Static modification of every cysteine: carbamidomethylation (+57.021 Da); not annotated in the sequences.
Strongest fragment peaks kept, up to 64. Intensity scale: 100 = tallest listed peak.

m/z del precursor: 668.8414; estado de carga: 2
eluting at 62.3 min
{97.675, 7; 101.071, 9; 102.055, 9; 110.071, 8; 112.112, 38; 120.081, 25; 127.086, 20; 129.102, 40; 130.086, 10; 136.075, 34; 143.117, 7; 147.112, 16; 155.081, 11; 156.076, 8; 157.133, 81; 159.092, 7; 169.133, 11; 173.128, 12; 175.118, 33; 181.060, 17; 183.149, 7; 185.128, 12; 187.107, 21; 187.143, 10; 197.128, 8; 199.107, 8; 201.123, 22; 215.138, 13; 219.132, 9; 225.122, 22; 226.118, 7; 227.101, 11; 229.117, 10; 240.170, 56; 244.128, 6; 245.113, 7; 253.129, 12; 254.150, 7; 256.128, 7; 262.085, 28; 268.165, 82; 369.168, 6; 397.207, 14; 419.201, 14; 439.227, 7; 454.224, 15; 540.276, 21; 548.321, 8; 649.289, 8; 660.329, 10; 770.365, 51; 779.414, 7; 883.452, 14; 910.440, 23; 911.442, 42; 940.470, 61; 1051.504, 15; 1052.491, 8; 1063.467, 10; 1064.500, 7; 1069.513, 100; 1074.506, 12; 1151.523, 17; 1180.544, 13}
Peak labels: y1+ (175.118); y3+ (439.227); y4+ (540.276); y6+ (770.365); y7+ (883.452); y8+ (940.470); y9+ (1069.513); b2+ (268.165); b3+ (397.207); b4+ (454.224); y9-H2O+ (1051.504); y9-NH3+ (1052.491); y10-NH3+ (1180.544); a1+ (112.112); a2+ (240.170); precursor-NH3++ (660.329); LT-CO internal (187.143); LT-H2O internal (197.128); LT internal (215.138); immonium Q (101.071); immonium E (102.055); immonium Y (136.075)
ID: [+26.0157]-IQEGLTETTYR
Probability correct: 85%
Bonds covered: 7 of 10
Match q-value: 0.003

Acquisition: Enzyme: trypsin. Acquisition: HCD on Q Exactive Plus.